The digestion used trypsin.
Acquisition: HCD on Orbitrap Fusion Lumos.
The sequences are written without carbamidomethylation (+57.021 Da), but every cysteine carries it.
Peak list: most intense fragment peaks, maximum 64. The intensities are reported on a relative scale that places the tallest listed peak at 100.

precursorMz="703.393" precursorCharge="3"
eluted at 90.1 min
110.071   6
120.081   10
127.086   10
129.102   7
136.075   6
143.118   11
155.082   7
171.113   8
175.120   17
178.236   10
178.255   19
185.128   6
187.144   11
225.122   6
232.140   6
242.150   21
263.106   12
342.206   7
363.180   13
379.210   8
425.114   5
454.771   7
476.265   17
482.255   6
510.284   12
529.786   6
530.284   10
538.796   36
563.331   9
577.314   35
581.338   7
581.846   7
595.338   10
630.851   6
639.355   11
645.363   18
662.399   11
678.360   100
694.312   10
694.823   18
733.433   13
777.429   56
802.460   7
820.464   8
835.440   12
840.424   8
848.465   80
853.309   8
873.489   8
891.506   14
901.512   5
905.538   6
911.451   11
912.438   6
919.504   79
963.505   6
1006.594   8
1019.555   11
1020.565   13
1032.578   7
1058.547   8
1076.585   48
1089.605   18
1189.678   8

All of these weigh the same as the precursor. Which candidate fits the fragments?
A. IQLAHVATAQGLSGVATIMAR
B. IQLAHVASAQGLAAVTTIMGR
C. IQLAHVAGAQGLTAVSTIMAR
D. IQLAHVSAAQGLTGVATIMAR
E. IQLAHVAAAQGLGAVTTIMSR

IQLAHVASAQGLAAVTTIMGR, option B.

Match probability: 99%
Annotated peaks: Imm-H 110.07 | int. VA-CO 143.12 | int. VA 171.11 | y(1) 175.12 | int. LA 185.13 | b(2)-NH3 225.12 | y(2) 232.14 | b(2) 242.15 | y(3) 363.18 | int. AHVA 379.21 | y(4) 476.27 | b(10)++ 510.28 | b(11)-H2O++ 529.79 | b(11)-NH3++ 530.28 | b(11)++ 538.80 | b(5) 563.33 | y(5) 577.31 | b(12)++ 595.34 | b(13)++ 630.85 | b(6)-NH3 645.36 | b(6) 662.40 | y(6) 678.36 | b(7) 733.43 | y(7) 777.43 | b(8)-H2O 802.46 | b(8) 820.46 | y(8) 848.47 | b(18)++ 873.49 | b(9) 891.51 | y(9) 919.50 | b(10) 1019.56 | b(10) 13C 1020.57 | y(10) 1032.58 | b(11) 1076.59 | y(11) 1089.61 | b(12) 1189.68